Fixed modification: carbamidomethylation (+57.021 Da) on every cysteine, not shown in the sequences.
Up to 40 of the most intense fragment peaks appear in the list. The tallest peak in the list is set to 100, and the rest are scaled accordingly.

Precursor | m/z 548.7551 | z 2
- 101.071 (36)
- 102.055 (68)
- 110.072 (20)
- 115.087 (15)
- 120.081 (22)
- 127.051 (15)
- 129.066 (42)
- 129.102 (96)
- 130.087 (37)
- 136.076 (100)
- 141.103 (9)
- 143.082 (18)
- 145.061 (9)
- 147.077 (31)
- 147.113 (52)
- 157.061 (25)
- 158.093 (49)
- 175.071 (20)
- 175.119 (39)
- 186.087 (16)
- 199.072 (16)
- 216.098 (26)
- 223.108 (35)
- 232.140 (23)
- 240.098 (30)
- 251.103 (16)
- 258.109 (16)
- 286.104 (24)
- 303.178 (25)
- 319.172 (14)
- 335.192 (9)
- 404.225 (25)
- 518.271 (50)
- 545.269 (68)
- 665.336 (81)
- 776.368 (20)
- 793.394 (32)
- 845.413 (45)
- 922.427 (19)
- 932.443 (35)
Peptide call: SSEQFNTAGR (99%)
Formula: C44H69N15O18; Theoretical neutral mass: 1095.4945 Da; Mass error: +1.0 ppm; Explained intensity: 43%; Bonds covered: 8 of 9; Source protein: Urea-proton symporter DUR3 (D9Q98_007746, A0A9D4THE6); Position in protein: 70-79; Precursor neutral mass: 1095.496 Da; Residues whose order the peaks leave open: none
Matched peaks: 665.336 is y6; 102.055 is Imm-E; 518.271 is y5; 158.093 is y1-17; 175.119 is y1; 101.071 is Imm-Q; 793.394 is y7; 147.077 is a2; 404.225 is y4; 157.061 is b2-18; 303.178 is y3; 286.104 is b3-18; 232.140 is y2; 120.081 is Imm-F; 776.368 is y7-17; 175.071 is b2

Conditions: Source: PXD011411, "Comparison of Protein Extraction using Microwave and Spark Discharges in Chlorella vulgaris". The sample analysed here came from Chlorella vulgaris. Conditions of this sample: material: whole cells; treatment: spark discharge; extract: pellet; time: directly processed. The peptides come from proteins digested with trypsin. The spectra come from Q Exactive, and fragmentation was by HCD.